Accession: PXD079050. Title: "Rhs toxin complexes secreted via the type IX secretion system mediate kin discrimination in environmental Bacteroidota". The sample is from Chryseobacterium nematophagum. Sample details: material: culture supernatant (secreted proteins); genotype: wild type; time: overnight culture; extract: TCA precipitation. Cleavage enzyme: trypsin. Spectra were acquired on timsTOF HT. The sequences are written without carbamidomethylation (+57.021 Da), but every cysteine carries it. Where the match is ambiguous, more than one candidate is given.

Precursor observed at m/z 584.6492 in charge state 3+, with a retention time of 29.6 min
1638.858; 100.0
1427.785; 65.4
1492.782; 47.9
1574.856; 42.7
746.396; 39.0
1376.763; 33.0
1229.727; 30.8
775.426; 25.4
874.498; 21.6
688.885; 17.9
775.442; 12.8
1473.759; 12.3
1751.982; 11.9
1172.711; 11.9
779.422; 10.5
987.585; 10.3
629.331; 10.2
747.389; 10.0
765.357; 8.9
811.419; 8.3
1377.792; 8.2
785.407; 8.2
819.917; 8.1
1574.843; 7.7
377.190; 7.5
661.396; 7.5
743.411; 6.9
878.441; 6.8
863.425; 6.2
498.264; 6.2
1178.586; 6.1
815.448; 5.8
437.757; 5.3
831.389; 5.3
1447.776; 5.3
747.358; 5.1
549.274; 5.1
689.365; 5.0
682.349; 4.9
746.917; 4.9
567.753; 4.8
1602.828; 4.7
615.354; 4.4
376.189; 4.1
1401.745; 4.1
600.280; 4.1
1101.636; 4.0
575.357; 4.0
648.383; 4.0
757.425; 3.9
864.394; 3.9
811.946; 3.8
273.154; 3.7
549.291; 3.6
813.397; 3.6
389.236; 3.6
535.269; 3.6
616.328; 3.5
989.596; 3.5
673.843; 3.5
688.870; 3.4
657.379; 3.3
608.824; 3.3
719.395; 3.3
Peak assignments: 389.236 (y3), 661.396 (y6), 775.426 (y7), 874.498 (y8), 437.757 (y8^2), 987.585 (y9), 1172.711 (y11), 1229.727 (y12), 615.354 (y12^2), 1376.763 (y13), 688.885 (y13^2), 746.396 (y14^2), 1638.858 (y15), 819.917 (y15^2), 376.189 (b3), 765.357 (b7), 878.441 (b8), 1178.586 (b11), 682.349 (b13^2), 757.425 (y7-H2O), 1427.785 (y14-CH4SO), 1473.759 (y14-H2O), 1574.856 (y15-CH4SO), 811.419 (y15-NH3^2), 747.358 (b7-H2O), 673.843 (b13-NH3^2), 273.154 (internal SGK)
What it could be:
  IFDM(+15.99)GGKLVNSGKLEK | 99%
Mods: oxidation on M4; Species: Chryseobacterium nematophagum; Observed mass: 1750.926 Da; Residues the ladder does not order: G6-K7, G12-K13, L14-K16